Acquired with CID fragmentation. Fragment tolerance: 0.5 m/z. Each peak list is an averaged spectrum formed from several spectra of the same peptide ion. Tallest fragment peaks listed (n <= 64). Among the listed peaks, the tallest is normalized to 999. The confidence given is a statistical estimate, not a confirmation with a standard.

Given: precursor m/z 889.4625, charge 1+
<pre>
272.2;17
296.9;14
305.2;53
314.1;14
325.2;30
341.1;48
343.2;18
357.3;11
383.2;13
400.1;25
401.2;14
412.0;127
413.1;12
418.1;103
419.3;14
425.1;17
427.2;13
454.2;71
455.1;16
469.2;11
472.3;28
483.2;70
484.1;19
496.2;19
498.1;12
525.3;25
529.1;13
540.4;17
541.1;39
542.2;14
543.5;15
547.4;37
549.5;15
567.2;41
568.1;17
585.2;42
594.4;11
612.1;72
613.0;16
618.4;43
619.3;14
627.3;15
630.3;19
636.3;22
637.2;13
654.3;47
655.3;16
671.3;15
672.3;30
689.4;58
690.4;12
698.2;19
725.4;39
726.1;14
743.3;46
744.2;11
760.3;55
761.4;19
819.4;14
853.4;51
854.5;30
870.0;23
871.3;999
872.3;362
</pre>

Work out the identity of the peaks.
418.1  y4
419.3  y4 iso1
454.2  b5-H2O
455.1  b5-H2O iso1
871.3  parent-H2O

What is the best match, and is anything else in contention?
EAAAELSAK (prob. 0.99)

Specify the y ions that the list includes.
y4.